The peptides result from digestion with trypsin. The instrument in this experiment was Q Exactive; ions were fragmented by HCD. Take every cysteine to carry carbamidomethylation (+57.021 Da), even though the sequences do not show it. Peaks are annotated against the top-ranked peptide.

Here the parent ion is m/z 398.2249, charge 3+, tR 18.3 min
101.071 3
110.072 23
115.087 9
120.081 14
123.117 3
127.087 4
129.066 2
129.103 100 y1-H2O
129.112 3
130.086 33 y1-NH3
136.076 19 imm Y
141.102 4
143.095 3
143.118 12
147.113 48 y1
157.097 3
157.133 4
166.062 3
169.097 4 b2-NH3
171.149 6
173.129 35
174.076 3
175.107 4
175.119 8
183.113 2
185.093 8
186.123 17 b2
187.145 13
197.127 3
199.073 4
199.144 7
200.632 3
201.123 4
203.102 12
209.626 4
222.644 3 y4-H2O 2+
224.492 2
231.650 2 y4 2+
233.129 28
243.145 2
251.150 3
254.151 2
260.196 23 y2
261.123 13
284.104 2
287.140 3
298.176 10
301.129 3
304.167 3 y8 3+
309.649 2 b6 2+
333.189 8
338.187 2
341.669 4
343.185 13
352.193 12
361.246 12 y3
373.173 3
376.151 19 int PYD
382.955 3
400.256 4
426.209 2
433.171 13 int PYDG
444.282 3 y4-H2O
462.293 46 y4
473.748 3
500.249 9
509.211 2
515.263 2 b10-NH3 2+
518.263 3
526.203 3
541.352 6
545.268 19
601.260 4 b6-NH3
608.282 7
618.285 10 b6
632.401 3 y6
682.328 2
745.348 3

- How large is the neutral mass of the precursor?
  Applying (m/z − 1.00728) × 3 yields 1191.653 Da.

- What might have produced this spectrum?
  1) GKPYDGITTIK (prob. 99%)